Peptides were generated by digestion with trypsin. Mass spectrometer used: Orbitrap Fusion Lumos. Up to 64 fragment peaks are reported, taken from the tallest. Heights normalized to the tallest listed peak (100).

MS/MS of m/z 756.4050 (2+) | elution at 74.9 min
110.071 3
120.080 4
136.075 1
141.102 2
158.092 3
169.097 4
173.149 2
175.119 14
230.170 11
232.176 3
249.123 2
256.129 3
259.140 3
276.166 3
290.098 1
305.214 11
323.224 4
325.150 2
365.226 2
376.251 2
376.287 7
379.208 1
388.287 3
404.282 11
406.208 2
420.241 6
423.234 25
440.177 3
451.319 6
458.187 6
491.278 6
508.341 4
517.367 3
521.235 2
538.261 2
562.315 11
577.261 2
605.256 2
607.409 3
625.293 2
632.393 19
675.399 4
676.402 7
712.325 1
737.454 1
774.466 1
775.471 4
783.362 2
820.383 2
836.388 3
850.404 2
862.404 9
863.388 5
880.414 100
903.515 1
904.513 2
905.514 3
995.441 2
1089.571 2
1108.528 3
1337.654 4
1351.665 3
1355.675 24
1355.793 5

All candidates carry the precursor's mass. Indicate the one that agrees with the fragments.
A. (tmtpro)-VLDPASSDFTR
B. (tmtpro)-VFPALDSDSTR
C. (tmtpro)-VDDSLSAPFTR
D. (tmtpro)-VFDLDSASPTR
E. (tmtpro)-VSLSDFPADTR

(tmtpro)-VLDPASSDFTR, listed as A.

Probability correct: 99%
Explained peaks:
| m/z | ion |
|---|---|
| 120.080 | imm. F |
| 141.102 | internal PA-CO |
| 158.092 | y1-NH3 |
| 169.097 | internal PA |
| 175.119 | y1 |
| 249.123 | internal FT |
| 256.129 | internal PAS |
| 259.140 | y2-NH3 |
| 276.166 | y2 |
| 290.098 | internal SSD |
| 305.214 | intact tag |
| 376.287 | a1 |
| 404.282 | b1 |
| 406.208 | y3-NH3 |
| 423.234 | y3 |
| 458.187 | internal PASSD |
| 517.367 | b2 |
| 521.235 | y4-NH3 |
| 538.261 | y4 |
| 605.256 | internal PASSDF |
| 625.293 | y5 |
| 632.393 | b3 |
| 712.325 | y6 |
| 783.362 | y7 |
| 862.404 | y8-H2O |
| 863.388 | y8-NH3 |
| 880.414 | y8 |
| 995.441 | y9 |
| 1089.571 | b8 |
| 1108.528 | y10 |
Looks chimeric with: (tmtpro)-DAALVEVGK(tmtpro) (2+, m/z 755.46): y1 451.319, b2 491.278, y2 508.341, b3 562.315, y3 607.409, b4 675.399, b5 774.466, b6 903.515